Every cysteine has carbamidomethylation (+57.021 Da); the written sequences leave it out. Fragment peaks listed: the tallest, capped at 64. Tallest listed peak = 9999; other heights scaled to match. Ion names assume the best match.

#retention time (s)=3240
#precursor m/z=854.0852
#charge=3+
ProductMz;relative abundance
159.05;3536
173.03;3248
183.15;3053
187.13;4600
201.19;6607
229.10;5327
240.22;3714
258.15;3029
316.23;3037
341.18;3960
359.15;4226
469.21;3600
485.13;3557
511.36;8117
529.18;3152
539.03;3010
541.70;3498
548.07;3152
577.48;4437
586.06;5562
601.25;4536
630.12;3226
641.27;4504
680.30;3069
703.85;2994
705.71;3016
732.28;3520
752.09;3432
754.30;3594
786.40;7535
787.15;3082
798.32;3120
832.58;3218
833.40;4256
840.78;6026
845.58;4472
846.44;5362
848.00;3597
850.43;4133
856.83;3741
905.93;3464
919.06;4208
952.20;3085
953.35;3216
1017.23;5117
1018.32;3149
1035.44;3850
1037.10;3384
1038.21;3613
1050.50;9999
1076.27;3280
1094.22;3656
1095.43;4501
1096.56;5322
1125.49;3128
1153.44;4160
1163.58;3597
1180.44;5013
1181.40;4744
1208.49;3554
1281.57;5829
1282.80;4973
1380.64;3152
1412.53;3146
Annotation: 529.18 -> y4 | 1153.44 -> y9 | 1281.57 -> y10 +Q | 787.15 -> y13(2+) +GYA | 1208.49 -> b11 | 703.85 -> b13(2+) +AQ | 952.20 -> b17(2+) | 511.36 -> y4-H2O
Peptide matches: {"NAQAIEDM(+15.99)VGYAQETQHEKILR": "45%"}
Precursor neutral mass: 2559.234 Da

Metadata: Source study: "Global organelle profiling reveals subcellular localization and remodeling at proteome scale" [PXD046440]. Species listed for the study: Homo sapiens and Human coronavirus OC43. Sample conditions: strain: HEK293; material: cells. Peptides were generated by digestion with trypsin. For these measurements the instrument was Orbitrap Fusion Lumos and fragmentation was done by HCD. Fragment tolerance: 0.5 m/z.